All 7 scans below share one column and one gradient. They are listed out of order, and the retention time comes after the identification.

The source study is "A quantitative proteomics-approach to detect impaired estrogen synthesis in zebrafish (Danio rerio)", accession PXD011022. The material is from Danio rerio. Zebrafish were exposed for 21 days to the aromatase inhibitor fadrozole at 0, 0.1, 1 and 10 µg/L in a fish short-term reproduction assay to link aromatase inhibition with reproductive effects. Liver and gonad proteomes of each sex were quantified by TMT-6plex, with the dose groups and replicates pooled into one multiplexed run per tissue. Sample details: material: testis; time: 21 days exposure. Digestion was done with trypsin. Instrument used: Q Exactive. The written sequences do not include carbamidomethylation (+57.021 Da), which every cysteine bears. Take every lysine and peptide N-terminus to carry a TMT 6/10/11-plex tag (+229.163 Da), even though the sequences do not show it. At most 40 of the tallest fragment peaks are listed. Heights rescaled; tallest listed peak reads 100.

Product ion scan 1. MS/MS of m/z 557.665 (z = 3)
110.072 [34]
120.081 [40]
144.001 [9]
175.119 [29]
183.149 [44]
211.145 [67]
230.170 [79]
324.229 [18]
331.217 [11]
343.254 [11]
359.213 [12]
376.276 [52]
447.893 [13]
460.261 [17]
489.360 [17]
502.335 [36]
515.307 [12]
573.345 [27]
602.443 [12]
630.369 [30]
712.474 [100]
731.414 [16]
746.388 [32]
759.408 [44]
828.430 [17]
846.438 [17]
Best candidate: ETLGESLPLIITR [secure]
Fragment ions:
| m/z | ion |
|---|---|
| 175.119 | y1 |
| 183.149 | LP-CO internal |
| 211.145 | LP internal |
| 230.170 | whole tag |
| 324.229 | LPL internal |
| 331.217 | a1 |
| 359.213 | b1 |
| 460.261 | b2 |
| 502.335 | y4 |
| 573.345 | b3 |
| 630.369 | b4 |
| 712.474 | y6 |
| 731.414 | a5 |
| 759.408 | b5 |
| 828.430 | b6-H2O |
| 846.438 | b6 |
Recorded at 75.8 min

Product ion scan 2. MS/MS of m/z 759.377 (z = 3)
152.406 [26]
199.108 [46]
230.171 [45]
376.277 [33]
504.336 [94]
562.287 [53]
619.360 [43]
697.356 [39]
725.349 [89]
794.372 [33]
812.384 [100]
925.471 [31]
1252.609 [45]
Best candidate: MSNYSLVPEEFMDQK [secure]
Fragment ions:
| m/z | ion |
|---|---|
| 230.171 | whole tag |
| 376.277 | y1 |
| 504.336 | y2 |
| 562.287 | b3 |
| 619.360 | y3 |
| 697.356 | a4 |
| 725.349 | b4 |
| 794.372 | b5-H2O |
| 812.384 | b5 |
| 925.471 | b6 |
| 1252.609 | y8 |
Recorded at 85.7 min

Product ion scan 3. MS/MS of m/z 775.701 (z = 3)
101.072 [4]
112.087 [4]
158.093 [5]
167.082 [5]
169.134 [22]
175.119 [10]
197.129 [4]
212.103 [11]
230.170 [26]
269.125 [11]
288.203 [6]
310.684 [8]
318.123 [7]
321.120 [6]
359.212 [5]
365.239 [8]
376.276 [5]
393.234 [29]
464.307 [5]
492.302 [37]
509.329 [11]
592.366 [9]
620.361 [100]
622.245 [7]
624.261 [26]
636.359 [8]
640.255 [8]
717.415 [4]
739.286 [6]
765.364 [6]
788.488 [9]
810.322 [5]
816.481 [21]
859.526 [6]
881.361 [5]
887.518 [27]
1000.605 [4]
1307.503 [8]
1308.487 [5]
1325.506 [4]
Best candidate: YVQPVALP(ox)NGCAADGTMCR [probable]
Fragment ions:
| m/z | ion |
|---|---|
| 101.072 | Q immonium |
| 112.087 | R-NH3 immonium |
| 158.093 | y1-NH3 |
| 169.134 | PV-CO internal |
| 175.119 | y1 |
| 197.129 | PV internal |
| 230.170 | whole tag |
| 318.123 | y2-NH3 |
| 365.239 | a1 |
| 393.234 | b1 |
| 464.307 | a2 |
| 492.302 | b2 |
| 592.366 | a3 |
| 620.361 | b3 |
| 624.261 | y5 |
| 717.415 | b4 |
| 739.286 | y6 |
| 788.488 | a5 |
| 810.322 | y7 |
| 816.481 | b5 |
| 859.526 | a6 |
| 881.361 | y8 |
| 887.518 | b6 |
| 1000.605 | b7 |
| 1307.503 | y12-H2O |
| 1308.487 | y12-NH3 |
| 1325.506 | y12 |
Recorded at 30.7 min

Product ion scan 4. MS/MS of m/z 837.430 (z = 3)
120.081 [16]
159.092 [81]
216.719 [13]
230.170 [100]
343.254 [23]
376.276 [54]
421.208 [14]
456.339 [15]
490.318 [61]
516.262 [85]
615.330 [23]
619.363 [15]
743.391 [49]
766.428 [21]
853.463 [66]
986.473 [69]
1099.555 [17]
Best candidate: NGDVQNELTTWGLSFENK [secure]
Fragment ions:
| m/z | ion |
|---|---|
| 120.081 | F immonium |
| 159.092 | W immonium |
| 230.170 | whole tag |
| 376.276 | y1 |
| 490.318 | y2 |
| 516.262 | b3 |
| 615.330 | b4 |
| 619.363 | y3 |
| 743.391 | b5 |
| 766.428 | y4 |
| 853.463 | y5 |
| 986.473 | b7 |
| 1099.555 | b8 |
Recorded at 96.2 min

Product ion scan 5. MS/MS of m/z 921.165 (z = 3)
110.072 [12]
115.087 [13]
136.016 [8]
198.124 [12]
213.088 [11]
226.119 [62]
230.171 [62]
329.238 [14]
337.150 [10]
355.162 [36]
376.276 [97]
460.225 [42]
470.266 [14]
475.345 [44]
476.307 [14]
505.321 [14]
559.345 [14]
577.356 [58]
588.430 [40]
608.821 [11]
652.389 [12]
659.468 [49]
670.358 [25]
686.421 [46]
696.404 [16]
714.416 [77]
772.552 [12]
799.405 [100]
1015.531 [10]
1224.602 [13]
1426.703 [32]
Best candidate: VFTHPQYNSNTIENDIALVK [secure]
Fragment ions:
| m/z | ion |
|---|---|
| 110.072 | H immonium |
| 198.124 | PQ-CO internal |
| 226.119 | PQ internal |
| 230.171 | whole tag |
| 329.238 | b1 |
| 376.276 | y1 |
| 470.266 | b6 2+ |
| 475.345 | y2 |
| 476.307 | b2 |
| 559.345 | b3-H2O |
| 577.356 | b3 |
| 588.430 | y3 |
| 608.821 | b8 2+ |
| 659.468 | y4 |
| 686.421 | a4 |
| 696.404 | b4-H2O |
| 714.416 | b4 |
| 772.552 | y5 |
Recorded at 73.0 min

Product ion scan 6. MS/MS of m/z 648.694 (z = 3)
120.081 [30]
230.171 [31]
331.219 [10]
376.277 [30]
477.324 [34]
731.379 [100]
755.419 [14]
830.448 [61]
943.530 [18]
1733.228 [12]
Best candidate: TPTSDVLVFDYTK [secure]
Fragment ions:
| m/z | ion |
|---|---|
| 120.081 | F immonium |
| 230.171 | whole tag |
| 331.219 | b1 |
| 376.277 | y1 |
| 477.324 | y2 |
| 731.379 | b5 |
| 755.419 | y4 |
| 830.448 | b6 |
| 943.530 | b7 |
Recorded at 66.0 min

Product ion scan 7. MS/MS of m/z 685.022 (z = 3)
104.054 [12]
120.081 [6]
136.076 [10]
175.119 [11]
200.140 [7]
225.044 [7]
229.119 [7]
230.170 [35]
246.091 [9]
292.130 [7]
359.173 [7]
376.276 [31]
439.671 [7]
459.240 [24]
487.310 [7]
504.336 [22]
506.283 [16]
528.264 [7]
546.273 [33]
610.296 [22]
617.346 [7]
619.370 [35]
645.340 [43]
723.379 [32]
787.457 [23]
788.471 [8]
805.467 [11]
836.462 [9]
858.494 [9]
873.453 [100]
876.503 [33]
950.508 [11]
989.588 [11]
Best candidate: NDSVLDVMNLIYQGSR [secure]
Fragment ions:
| m/z | ion |
|---|---|
| 104.054 | M immonium |
| 136.076 | Y immonium |
| 175.119 | y1 |
| 229.119 | LD internal |
| 230.170 | whole tag |
| 246.091 | MN internal |
| 292.130 | YQ internal |
| 359.173 | MNL internal |
| 459.240 | b2 |
| 528.264 | b3-H2O |
| 546.273 | b3 |
| 610.296 | y5 |
| 617.346 | a4 |
| 645.340 | b4 |
| 723.379 | y6 |
| 836.462 | y7 |
| 873.453 | b6 |
| 950.508 | y8 |
Recorded at 118.1 min